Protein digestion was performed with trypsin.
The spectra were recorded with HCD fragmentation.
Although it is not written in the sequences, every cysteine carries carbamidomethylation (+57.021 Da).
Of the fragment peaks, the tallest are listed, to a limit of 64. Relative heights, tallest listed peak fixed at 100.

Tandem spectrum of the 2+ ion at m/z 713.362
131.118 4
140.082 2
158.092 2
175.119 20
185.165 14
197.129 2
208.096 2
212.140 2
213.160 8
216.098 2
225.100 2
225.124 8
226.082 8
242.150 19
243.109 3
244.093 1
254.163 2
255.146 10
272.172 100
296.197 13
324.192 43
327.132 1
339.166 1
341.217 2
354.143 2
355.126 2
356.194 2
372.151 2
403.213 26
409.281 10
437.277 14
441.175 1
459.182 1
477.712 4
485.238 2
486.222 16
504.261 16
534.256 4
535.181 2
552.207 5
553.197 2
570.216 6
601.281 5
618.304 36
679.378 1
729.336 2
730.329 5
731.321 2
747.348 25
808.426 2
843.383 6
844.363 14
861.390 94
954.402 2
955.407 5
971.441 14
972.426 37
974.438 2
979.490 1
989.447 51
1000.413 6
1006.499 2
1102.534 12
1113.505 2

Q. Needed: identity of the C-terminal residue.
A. Arginine, written R.

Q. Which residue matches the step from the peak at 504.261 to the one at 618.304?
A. The distance between the peaks is 114.043, which fits the residue mass of asparagine (N), 114.043.

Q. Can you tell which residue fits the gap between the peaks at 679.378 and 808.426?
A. It works out to 129.048, which fits glutamate (E) (residue mass 129.043).

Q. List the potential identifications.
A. [Gln->pyro-Glu]-QIVIQNENTMPR
Match confidence: near certain, 99%

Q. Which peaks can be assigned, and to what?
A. y2 272.172; y7 861.390; y8 989.447; b3 324.192; y8-NH3 972.426; y5 618.304; y3 403.213; y6 747.348; y1 175.119; int IQ 242.150; y4 504.261; y8-H2O++ 486.222; int IV-CO 185.165; y8-H2O 971.441; y7-NH3 844.363; b4 437.277; a3 296.197; y9 1102.534; y2-NH3 255.146; a4 409.281; int NE-H2O 226.082; int IV 213.160; b2 225.124; y7-H2O 843.383; y5-NH3 601.281; int QN 243.109; b7 808.426; y6-H2O 729.336; y2-H2O 254.163; a2 197.129; y1-NH3 158.092; int QNE-H2O 354.143; int IQNE 485.238; int QNE 372.151; int IQN 356.194; int VIQ 341.217; int NT 216.098; b2-NH3 208.096; int NE 244.093; int NENT 459.182; b6 679.378

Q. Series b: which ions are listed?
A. b2, b3, b4, b6 and b7.

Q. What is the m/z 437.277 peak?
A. Assignment for m/z 437.277: b4, i.e. the first 4 residues (QIVI), charge 1+.

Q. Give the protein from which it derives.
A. Fizzy-related protein homolog (FZR1, Q9UM11), residues 12 to 23.

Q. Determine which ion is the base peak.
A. m/z 272.172 is y2: the last 2 residues (PR), charge 1+.